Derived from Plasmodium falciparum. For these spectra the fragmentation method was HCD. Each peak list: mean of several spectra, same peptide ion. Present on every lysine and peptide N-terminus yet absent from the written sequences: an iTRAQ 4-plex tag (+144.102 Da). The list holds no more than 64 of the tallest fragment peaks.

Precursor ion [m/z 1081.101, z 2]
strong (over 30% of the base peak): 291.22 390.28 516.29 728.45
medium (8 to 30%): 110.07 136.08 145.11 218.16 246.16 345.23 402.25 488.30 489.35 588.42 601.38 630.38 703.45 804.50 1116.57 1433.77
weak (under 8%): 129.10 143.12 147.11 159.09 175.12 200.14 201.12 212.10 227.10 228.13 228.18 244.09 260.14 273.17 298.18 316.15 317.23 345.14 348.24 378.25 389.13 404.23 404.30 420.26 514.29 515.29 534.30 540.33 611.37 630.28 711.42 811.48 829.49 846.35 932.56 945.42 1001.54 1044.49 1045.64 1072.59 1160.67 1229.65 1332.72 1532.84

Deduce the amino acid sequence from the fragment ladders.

The precursor ion (m/z 1081.101, charge 2+) has a neutral mass of 2160.187 Da.

y ions, from the C-terminus, starting at water plus a proton (19.018):
y1 291.22: +272.20 = K(+144.10)
y2 390.28: +99.06 = V
y3 489.35: +99.07 = V
y4 588.42: +99.07 = V
y5 703.45: +115.03 = D
y6 804.50: +101.05 = T
y7 932.56: +128.06 = Q
y8 1045.64: +113.08 = L/I
y9 1160.67: +115.03 = D
y11 1332.72: +172.05 = a gap that could be D + G
y12 1433.77: +101.05 = T
y13 1532.84: +99.07 = V
End of the y ladder to MH+: 628.35 = an unread stretch

b ladder (N-terminus first), start = proton (1.007):
b1 246.16: +245.15 = T with the terminal +144.10
b2 345.23: +99.07 = V
b3 402.25: +57.02 = G
b4 516.29: +114.04 = N
b6 728.45: +212.16 = a gap that could be L/I + V
b7 829.49: +101.04 = T
b9 1001.54: +172.05 = a gap that could be D + G
b10 1116.57: +115.03 = D
b11 1229.65: +113.08 = L/I

The complement of y 1532.84 lies 113.07 from b 516.29: L/I

That gives TVGNLVT<172.05>DLQTDVVVK; these steps do not settle the rest. Read L as L or I.

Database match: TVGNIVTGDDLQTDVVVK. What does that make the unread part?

172.05: GD, 172.048 by calculation
Total: 2160.188 Da calculated, 2160.187 Da from the precursor.

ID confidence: 99%
Peaks accounted for:
y1 +K	291.22
y2 +V	390.28
y3 +V	489.35
y4 +V	588.42
y5 +D	703.45
y6 +T	804.50
y7 +Q	932.56
y8 +L	1045.64
y9 +D	1160.67
y11 +GD	1332.72
y12 +T	1433.77
y13 +V	1532.84
b1 +T	246.16
b2 +V	345.23
b3 +G	402.25
b4 +N	516.29
b6 +IV	728.45
b7 +T	829.49
b9 +GD	1001.54
b10 +D	1116.57
b11 +L	1229.65
b5-H2O	611.37
b6-NH3	711.42
b7-H2O	811.48
a1	218.16
a2	317.23
a4	488.30
precursor-NH3 2+	1072.59
NI-CO internal	200.14
VT internal	201.12
NI internal	228.13
TDV internal	316.15
QTD internal	345.14
TGDD internal	389.13
intact tag	145.11